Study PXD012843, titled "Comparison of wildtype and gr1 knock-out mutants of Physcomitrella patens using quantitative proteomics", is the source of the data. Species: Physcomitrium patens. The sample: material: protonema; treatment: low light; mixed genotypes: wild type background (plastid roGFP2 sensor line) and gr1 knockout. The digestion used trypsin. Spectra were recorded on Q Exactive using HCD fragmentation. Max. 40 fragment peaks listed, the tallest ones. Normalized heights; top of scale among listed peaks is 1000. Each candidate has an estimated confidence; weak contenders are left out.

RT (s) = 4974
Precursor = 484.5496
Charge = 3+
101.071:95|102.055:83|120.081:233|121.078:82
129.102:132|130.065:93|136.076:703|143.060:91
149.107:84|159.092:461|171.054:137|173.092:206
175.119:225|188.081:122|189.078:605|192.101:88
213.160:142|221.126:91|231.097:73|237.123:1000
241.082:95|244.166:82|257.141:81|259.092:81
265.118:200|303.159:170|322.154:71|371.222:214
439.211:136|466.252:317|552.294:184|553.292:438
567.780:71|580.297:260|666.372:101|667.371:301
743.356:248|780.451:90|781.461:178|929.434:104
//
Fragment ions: y1 = 175.119, y4 = 466.252, y5 = 580.297, y6 = 743.356, y7 = 929.434, b2 = 265.118, a2 = 237.123, EE-CO internal = 231.097, EE-H2O internal = 241.082, EE internal = 259.092, immonium E = 102.055, immonium Y = 136.076, immonium W = 159.092
Putative IDs:
1) TYEEWYNGPHR, high
Modifications: none
Calculated monoisotopic mass: 1450.6266 Da
Explained intensity: 47%
Cleavages seen: 6 of 10
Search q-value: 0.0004
Precursor neutral mass: 1450.627 Da
Residues whose order the peaks leave open: T1-Y2, G8-H10